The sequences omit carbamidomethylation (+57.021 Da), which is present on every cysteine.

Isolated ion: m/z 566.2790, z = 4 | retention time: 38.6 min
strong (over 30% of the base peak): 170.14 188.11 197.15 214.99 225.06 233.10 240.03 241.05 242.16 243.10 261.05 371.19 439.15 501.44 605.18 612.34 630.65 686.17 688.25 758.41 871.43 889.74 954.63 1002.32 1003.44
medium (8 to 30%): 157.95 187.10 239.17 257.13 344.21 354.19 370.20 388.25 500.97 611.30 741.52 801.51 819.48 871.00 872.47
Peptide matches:
1. GGQLEEEEKFLNAESYYKK (90%)
Mods: none
Molecular formula: C101H152N24O35
Error: +0.8 ppm
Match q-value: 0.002
Protein: Tetratricopeptide repeat protein 14 (TTC14, Q96N46)
Residues: 389-407
Organism: Homo sapiens
Measured neutral mass: 2261.087 Da
Order not shown by the fragments: G1-E5, E6-K9, F10-L11, N12-E14, S15-K19
Fragment matches: a3 214.99, y5 688.25, y14 2+ 889.74, y8 1002.32, b11 2+ 630.65, y2-H2O 257.13, b9 2+ 500.97

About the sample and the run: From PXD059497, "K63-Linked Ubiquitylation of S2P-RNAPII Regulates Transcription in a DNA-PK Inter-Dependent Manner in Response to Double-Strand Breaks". The sample was obtained from Homo sapiens. Recorded for this sample: strain: U2OS; material: cell lysate immunoprecipitate; treatment: neocarzinostatin; time: 2 h; antibody: control IgG; extract: immunoprecipitation, on-bead digestion. Cleaved with trypsin. Instrument used: Orbitrap Fusion Lumos. Fragmentation used: HCD. Fragments were measured at unit resolution, so match them within 0.5 m/z.